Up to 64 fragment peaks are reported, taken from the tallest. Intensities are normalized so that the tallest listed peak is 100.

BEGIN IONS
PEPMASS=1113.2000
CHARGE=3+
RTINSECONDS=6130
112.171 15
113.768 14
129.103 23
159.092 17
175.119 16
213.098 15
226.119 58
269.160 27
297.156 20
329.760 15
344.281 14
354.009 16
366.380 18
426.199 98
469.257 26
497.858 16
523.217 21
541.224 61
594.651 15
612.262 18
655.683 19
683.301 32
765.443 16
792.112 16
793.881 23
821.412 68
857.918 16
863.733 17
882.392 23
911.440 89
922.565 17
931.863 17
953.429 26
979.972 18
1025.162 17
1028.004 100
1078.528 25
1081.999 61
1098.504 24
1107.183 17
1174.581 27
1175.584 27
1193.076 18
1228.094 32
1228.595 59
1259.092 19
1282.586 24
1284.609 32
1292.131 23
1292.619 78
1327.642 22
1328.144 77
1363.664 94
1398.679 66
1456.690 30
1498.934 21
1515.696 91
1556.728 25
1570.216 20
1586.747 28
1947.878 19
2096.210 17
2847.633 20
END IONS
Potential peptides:
1) PGAAEDAAAQAVETPGWKAPEDAGPQPGSYEIR as its M+1 isotope (90%)
PTMs: none
Formula: C145H218N40O51
Cleavages seen: 17 of 32
Protein: Heme-binding protein 2 (HEBP2, Q9Y5Z4)
Organism: Homo sapiens
Observed mass: 3336.578 Da (M+1 peak)
Fragment ions: 1028.004 is y19++ | 426.199 is b5+ | 1515.696 is y14+ | 911.440 is b19++ | 1328.144 is y25++ M+1 | 821.412 is y7+ | 1398.679 is y27++ | 541.224 is b6+ | 1081.999 is b22++ | 1228.595 is y23++ M+1 | 226.119 is b3+ | 1228.094 is y23++ | 683.301 is b8+ | 1586.747 is y15+ | 269.160 is a4+ | 1175.584 is y11+ M+1 | 1174.581 is y11+ | 469.257 is int(PGWK) | 953.429 is b11+ | 1078.528 is y20++ | 1282.586 is b14+ | 793.881 is y15++ | 882.392 is b10+ | 1292.131 is y24++ | 1327.642 is y25++ | 523.217 is b6-H2O+ | 297.156 is b4+ | 612.262 is b7+ | 159.092 is immonium W | 1107.183 is prec-NH3+++ | 857.918 is y16++ | 175.119 is y1+

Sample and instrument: Species sampled: Homo sapiens. The fragmentation method was HCD.